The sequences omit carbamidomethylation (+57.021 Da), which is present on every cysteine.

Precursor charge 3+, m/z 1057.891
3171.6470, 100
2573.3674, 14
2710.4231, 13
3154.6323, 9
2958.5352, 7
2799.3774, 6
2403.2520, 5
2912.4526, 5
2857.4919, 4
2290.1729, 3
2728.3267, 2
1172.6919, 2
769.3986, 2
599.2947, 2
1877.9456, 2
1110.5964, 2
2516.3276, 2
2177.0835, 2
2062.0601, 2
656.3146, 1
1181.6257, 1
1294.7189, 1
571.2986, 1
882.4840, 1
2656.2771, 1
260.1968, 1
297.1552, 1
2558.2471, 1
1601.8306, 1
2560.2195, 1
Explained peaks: y2 +LK at 260.1968; y14 at 1601.8306; y16 +FE at 1877.9456; y18 +AL at 2062.0601; y19 +D at 2177.0835; y20 +L at 2290.1729; y21 +L at 2403.2520; y22 +I at 2516.3276; y23 +G at 2573.3674; y24 +H at 2710.4231; y25 +F at 2857.4919; y26 +T at 2958.5352; b5 at 599.2947; b6 +G at 656.3146; b7 +I at 769.3986; b8 +L at 882.4840; b10 +LD at 1110.5964; b11 +A at 1181.6257; b12 +L at 1294.7189; b22 at 2558.2471; b24 +VA at 2728.3267; b25 +A at 2799.3774; b26 +L at 2912.4526; b3-H2O at 297.1552; a5 at 571.2986; p at 3171.6470
First choice: NVTFHGILLDALFEEANDSWREVAALLK (0.99)
PTMs: none
Formula: C145H223N37O43
Monoisotopic mass: 3170.6400 Da
Intensity explained: 93%
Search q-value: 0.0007
Observed mass: 3170.651 Da
Residues the ladder does not order: N1-V2, F13-E14, E15-E22, V23-A24, L27-K28

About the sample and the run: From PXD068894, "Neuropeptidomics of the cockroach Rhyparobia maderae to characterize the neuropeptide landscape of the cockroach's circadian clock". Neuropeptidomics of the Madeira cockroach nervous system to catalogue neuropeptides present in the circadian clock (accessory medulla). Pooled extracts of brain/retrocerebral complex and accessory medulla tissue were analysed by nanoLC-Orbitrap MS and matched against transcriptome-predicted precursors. Digested with trypsin. Recorded on Q Exactive Plus.